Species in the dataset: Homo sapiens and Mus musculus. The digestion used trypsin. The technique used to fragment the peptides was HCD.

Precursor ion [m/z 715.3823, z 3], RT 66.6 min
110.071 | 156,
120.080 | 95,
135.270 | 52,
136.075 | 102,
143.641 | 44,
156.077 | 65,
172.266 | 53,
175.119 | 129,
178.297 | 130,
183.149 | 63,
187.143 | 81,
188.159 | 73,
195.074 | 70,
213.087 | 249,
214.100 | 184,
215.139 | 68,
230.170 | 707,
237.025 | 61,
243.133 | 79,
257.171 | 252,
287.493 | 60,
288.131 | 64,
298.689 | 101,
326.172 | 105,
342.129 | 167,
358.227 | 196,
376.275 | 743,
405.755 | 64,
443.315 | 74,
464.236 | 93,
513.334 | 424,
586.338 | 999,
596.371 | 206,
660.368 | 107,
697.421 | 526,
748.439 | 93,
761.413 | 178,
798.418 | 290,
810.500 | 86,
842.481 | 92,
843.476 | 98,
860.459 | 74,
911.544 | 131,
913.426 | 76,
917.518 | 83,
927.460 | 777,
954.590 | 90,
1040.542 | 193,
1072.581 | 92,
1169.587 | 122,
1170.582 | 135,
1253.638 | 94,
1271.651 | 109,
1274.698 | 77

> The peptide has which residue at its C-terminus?
K (lysine).

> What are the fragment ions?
[(376.275, "y1 +K[TMT6plex]"), (513.334, "y2 +H"), (257.171, "y2(2+)"), (660.368, "y3 +M[Oxidation]"), (761.413, "y4 +T"), (358.227, "b1 +[TMT6plex]-Q"), (586.338, "b3 +LD"), (798.418, "b5 +PD"), (927.460, "b6 +E"), (1040.542, "b7 +L"), (1169.587, "b8 +E"), (596.371, "y3-64"), (697.421, "y4-64"), (810.500, "y5-64"), (911.544, "y6-64"), (443.315, "a2"), (187.143, "TI-28 internal"), (213.087, "DP internal"), (215.139, "TI internal"), (243.133, "EL internal"), (326.172, "LDP internal"), (342.129, "PDE internal"), (110.071, "imm(H)"), (230.170, "intact tag"), (1170.582, "b8 M+1")]

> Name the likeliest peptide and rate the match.
1. [TMT6plex]-QLDPDELETITM[Oxidation]HK[TMT6plex] | near certain, 99%

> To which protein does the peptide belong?
UDP-glucose:glycoprotein glucosyltransferase 1 (UGGT1, Q9NYU2, Homo sapiens), residues 645 to 658; it is shared, with other genes numbering 1.

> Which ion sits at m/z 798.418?
The peak at m/z 798.418 is the ion b5, which here means the first 5 residues (QLDPD), charge 1+.

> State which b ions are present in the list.
b1, b3, b5, b6, b7 and b8.